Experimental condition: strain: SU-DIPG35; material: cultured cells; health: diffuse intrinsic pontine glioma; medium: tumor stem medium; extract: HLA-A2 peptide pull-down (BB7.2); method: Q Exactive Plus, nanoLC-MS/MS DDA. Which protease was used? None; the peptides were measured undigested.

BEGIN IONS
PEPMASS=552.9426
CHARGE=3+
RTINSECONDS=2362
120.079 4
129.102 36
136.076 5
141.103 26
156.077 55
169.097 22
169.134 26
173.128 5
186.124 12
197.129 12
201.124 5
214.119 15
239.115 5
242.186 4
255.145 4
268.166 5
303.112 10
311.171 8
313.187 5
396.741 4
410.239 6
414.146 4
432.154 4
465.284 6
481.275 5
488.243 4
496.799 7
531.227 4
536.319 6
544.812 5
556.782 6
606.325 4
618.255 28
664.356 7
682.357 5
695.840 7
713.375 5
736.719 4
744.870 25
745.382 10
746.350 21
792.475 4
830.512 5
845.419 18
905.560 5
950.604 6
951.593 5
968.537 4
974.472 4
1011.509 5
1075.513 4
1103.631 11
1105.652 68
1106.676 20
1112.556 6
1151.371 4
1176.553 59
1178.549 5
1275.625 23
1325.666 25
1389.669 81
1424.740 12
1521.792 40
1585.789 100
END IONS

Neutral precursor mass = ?
1655.806 Da, from (m/z − 1.00728) × 3.

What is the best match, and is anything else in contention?
APVNVTTEVKSVEM[Oxidation]H (0.99)

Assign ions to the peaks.
156.077 y1
303.112 y2
432.154 y3
531.227 y4
618.255 y5
746.350 y6
845.419 y7
1075.513 y9
1176.553 y10
1275.625 y11
1389.669 y12
744.870 y13++
1585.789 y14
169.097 b2
268.166 b3
481.275 b5
239.115 y2-CH4SO
414.146 y3-H2O
1011.509 y9-CH4SO
1112.556 y10-CH4SO
1325.666 y12-CH4SO
1424.740 y13-CH4SO
1521.792 y14-CH4SO
141.103 a2
169.134 internal-PV-CO
186.124 internal-VN-CO
197.129 internal-PV
214.119 internal-VN
311.171 internal-PVN
313.187 internal-VNV
410.239 internal-PVNV
Another precursor seems to contribute: ISLKQAPLVH (2+, m/z 553.34): b2 201.124, y2 255.145, y4 465.284, y5 536.319, y7 792.475, y8 905.560, b9 950.604